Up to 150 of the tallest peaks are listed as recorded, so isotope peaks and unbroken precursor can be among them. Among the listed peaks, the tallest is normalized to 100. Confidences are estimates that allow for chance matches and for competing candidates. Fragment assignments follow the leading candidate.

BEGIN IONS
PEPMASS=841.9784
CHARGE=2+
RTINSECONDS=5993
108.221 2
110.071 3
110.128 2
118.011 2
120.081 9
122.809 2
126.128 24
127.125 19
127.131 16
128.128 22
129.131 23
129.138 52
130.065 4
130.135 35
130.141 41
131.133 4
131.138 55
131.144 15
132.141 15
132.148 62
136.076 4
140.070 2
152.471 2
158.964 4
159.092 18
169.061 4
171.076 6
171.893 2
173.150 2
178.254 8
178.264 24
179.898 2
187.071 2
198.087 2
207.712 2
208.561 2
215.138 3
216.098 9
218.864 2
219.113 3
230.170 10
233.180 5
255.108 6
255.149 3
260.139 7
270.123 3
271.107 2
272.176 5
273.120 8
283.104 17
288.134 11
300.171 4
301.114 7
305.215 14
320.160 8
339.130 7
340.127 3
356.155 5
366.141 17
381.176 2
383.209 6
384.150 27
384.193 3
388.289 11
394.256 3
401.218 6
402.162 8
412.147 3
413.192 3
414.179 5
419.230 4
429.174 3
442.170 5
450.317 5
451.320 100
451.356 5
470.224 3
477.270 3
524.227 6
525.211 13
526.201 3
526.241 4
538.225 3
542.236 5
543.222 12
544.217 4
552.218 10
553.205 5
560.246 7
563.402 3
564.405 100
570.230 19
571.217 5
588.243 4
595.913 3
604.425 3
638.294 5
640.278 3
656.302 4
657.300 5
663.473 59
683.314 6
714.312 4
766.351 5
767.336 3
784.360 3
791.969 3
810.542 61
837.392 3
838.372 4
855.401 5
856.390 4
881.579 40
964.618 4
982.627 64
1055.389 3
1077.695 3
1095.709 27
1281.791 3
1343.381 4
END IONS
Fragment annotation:
immonium F: 120.08
reporter: 126.13
reporter: 127.13
reporter: 127.13
reporter: 128.13
reporter: 129.13
reporter: 129.14
reporter: 130.14
reporter: 130.14
reporter: 131.13
reporter: 131.14
reporter: 131.14
reporter: 132.14
reporter: 132.15
immonium W: 159.09
b2-H2O: 169.06
b2: 187.07
int. NT-H2O: 198.09
int. LT: 215.14
int. NT: 216.10
int. AF: 219.11
int. TW-CO: 260.14
int. TW-H2O: 270.12
int. WL-CO: 272.18
a3: 273.12
b3-H2O: 283.10
int. TW: 288.13
int. WL: 300.17
b3: 301.11
whole tag: 305.22
int. TAF: 320.16
int. TWL-H2O: 383.21
b4-H2O: 384.15
int. TWL: 401.22
b4: 402.16
int. TAFV: 419.23
y1: 451.32
a5: 560.25
y2: 564.41
b5-H2O: 570.23
b5-NH3: 571.22
b5: 588.24
y3: 663.47
b6-H2O: 683.31
b7-H2O: 784.36
y4: 810.54
b8-H2O: 855.40
b8-NH3: 856.39
y5: 881.58
y6-H2O: 964.62
y6: 982.63
y7-H2O: 1077.70
y7: 1095.71
y8: 1281.79
Proposed peptide: EGNTWLTAFVLK[+304.2071] (99%)
Modifications: a TMTpro tag on K12 | Monoisotopic mass: 1681.9364 Da | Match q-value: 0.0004 | Precursor neutral mass: 1681.942 Da

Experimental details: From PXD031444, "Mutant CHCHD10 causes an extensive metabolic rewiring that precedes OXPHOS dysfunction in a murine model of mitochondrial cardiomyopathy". Sample: Mus musculus. The protein sample was treated with trypsin for digestion. The spectra come from Orbitrap Fusion Lumos, and fragmentation was by HCD.